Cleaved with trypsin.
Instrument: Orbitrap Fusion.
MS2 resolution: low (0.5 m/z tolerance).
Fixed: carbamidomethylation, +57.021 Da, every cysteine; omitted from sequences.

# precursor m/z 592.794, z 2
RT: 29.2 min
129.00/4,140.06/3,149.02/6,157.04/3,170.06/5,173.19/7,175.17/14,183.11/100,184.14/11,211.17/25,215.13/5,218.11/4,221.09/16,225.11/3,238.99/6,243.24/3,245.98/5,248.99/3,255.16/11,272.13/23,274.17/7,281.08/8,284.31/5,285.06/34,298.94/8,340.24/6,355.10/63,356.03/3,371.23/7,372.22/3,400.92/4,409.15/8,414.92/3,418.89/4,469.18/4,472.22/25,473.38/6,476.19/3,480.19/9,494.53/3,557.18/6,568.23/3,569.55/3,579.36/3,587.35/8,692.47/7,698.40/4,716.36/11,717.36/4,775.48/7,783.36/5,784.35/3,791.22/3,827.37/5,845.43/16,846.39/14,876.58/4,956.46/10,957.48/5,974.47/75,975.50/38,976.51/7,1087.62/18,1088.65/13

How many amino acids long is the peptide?
A total of 10 residues.

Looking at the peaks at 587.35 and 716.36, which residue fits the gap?
The gap equals 129.01 and corresponds to glutamate (E), which has a residue mass of 129.04.

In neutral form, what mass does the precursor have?
Take the m/z, subtract 1.00728, multiply what remains by 2, and you get 1183.573 Da.

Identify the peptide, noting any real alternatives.
PIEEEDTVPR
Conf.: firm, 99%

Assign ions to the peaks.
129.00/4 unassigned,140.06/3 unassigned,149.02/6 unassigned,157.04/3 y1-H2O,170.06/5 unassigned,173.19/7 unassigned,175.17/14 y1,183.11/100 a2,184.14/11 unassigned,211.17/25 b2,215.13/5 unassigned,218.11/4 unassigned,221.09/16 unassigned,225.11/3 unassigned,238.99/6 unassigned,243.24/3 unassigned,245.98/5 unassigned,248.99/3 unassigned,255.16/11 y2-NH3,272.13/23 y2,274.17/7 unassigned,281.08/8 unassigned,284.31/5 unassigned,285.06/34 unassigned,298.94/8 unassigned,340.24/6 b3,355.10/63 unassigned,356.03/3 unassigned,371.23/7 y3,372.22/3 unassigned,400.92/4 unassigned,409.15/8 unassigned,414.92/3 unassigned,418.89/4 unassigned,469.18/4 b4,472.22/25 y4,473.38/6 y4 M+1,476.19/3 unassigned,480.19/9 unassigned,494.53/3 unassigned,557.18/6 unassigned,568.23/3 unassigned,569.55/3 unassigned,579.36/3 unassigned,587.35/8 y5,692.47/7 unassigned,698.40/4 y6-H2O,716.36/11 y6,717.36/4 y6 M+1,775.48/7 unassigned,783.36/5 unassigned,784.35/3 unassigned,791.22/3 unassigned,827.37/5 y7-H2O,845.43/16 y7,846.39/14 unassigned,876.58/4 unassigned,956.46/10 y8-H2O,957.48/5 unassigned,974.47/75 y8,975.50/38 y8 M+1,976.51/7 unassigned,1087.62/18 y9,1088.65/13 y9 M+1

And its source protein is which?
Biotin-dependent acyl-coenzyme A carboxylase alpha3 subunit (accA3, I7G6G9), residues 467 to 476.

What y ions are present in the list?
y1, y2, y3, y4, y5, y6, y7, y8 and y9.

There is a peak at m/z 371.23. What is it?
Ion y3 is the peak at m/z 371.23: the last 3 residues (VPR), charge 1+.

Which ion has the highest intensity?
Ion a2 is the peak at m/z 183.11: the first 2 residues (PI), charge 1+, minus CO.